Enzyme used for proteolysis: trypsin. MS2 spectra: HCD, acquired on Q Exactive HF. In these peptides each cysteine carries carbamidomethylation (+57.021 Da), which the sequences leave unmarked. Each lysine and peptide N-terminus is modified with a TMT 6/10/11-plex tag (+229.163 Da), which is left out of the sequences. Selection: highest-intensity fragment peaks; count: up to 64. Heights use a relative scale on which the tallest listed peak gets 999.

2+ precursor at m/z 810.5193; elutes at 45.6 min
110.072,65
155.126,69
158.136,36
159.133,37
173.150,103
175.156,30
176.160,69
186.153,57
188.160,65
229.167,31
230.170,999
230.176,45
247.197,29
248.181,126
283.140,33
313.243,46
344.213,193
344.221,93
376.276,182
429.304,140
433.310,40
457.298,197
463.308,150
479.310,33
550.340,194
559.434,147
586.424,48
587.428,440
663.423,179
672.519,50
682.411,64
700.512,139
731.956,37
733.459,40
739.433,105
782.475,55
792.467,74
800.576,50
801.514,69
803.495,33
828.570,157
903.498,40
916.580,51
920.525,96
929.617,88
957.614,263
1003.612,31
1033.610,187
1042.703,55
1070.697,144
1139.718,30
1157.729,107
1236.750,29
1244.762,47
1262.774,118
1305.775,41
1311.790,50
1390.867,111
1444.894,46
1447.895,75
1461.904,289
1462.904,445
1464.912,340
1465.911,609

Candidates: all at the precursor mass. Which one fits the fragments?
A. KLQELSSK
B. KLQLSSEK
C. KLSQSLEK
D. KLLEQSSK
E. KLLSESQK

Select A (KLQELSSK). Per candidate, the matched b and y ions number 15 for A, 8 for B, 6 for C, 10 for D and 6 for E.

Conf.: confident
Matched peaks: 230.170 (tag ion) | 376.276 (y1) | 463.308 (y2) | 479.310 (b4(2+)) | 550.340 (y3) | 559.434 (a1) | 587.428 (b1) | 663.423 (y4) | 672.519 (a2) | 700.512 (b2) | 792.467 (y5) | 800.576 (a3) | 801.514 (prec-H2O(2+)) | 828.570 (b3) | 903.498 (y6-NH3) | 920.525 (y6) | 929.617 (a4) | 957.614 (b4) | 1033.610 (y7) | 1042.703 (a5) | 1070.697 (b5) | 1139.718 (b6-H2O) | 1157.729 (b6) | 1244.762 (b7)